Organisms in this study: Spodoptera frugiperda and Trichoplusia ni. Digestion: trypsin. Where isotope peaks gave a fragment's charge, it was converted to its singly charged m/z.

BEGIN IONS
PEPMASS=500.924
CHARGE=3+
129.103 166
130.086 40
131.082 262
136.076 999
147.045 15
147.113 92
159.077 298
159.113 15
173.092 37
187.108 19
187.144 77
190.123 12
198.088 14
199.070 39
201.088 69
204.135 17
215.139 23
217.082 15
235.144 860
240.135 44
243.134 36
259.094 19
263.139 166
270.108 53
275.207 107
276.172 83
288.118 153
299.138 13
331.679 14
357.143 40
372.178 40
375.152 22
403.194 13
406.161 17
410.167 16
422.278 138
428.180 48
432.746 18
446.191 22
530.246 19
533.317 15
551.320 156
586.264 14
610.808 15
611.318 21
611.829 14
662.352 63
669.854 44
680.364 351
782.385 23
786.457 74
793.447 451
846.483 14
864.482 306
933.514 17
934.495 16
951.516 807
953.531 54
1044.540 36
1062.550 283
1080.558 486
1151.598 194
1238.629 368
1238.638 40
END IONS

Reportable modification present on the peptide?
None.

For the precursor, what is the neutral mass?
Applying (m/z − 1.00728) × 3 yields 1499.750 Da.

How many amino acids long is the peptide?
Residues: 13.

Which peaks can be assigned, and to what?
129.10 [y1-H2O], 130.09 [y1-NH3], 131.08 [internal SA-CO], 136.08 [imm(Y)], 147.11 [y1], 159.08 [internal SA], 159.11 [internal VS-CO], 173.09 [internal AE-CO], 187.11 [internal VS], 199.07 [internal ES-H2O], 201.09 [internal AE], 215.14 [internal LE-CO], 217.08 [internal ES], 235.14 [a2], 243.13 [internal LE], 259.09 [internal EE], 263.14 [b2], 270.11 [internal SAE-H2O], 275.21 [y2], 276.17 [internal FK], 288.12 [internal SAE], 331.68 [y5-H2O^2], 372.18 [internal LEE], 375.15 [internal SAES], 403.19 [b4-H2O], 406.16 [internal EEF], 422.28 [y3], 432.75 [y7^2], 551.32 [y4], 610.81 [y11-H2O^2], 662.35 [y5-H2O], 680.36 [y5], 793.45 [y6], 864.48 [y7], 933.51 [y8-H2O], 934.50 [y8-NH3], 951.52 [y8], 1062.55 [y9-H2O], 1080.56 [y9], 1151.60 [y10], 1238.63 [y11]

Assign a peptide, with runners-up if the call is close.
YVSAESALEEFKK
Estimated probability: 0.99

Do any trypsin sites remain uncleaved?
1; cleavage was missed after K12.

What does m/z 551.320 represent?
You are looking at y4 at m/z 551.320, which corresponds to the last 4 residues (EFKK), charge 1+.

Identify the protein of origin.
Transport and Golgi organization protein 1 isoform X1 (LOC118265487, A0A9R0EHA3, Spodoptera frugiperda), residues 906 to 918; number of other genes with the same peptide: 2.

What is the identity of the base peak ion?
The peak at m/z 136.076 is the ion imm(Y), which here means the immonium ion of tyrosine.